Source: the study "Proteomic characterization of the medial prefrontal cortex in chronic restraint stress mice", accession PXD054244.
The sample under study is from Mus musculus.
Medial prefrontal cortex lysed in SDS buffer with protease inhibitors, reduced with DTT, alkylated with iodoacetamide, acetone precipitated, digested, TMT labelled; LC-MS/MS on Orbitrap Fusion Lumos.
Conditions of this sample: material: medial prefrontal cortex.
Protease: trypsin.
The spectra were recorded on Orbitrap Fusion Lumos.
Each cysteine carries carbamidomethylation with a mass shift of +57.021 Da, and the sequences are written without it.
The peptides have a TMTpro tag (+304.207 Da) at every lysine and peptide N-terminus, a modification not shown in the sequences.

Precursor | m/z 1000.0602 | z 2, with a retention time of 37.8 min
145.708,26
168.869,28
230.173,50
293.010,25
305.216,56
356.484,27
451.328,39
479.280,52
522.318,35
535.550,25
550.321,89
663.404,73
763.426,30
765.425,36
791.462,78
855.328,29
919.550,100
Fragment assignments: y1 (451.33); y5 (919.55); b2 (479.28); b3 (550.32); b4 (663.40); b5 (791.46); a3 (522.32); whole tag (305.22)
Interpretation: SSAIQMGTPELEK
Reliability: 99%
Molecular formula: C74[13C]14H149N17[15N]4O28S | Calculated monoisotopic mass: 1998.0953 Da | Intensity explained: 65% | Cleavages seen: 6 of 12 | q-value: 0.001 | Species: Mus musculus | Observed mass: 1998.106 Da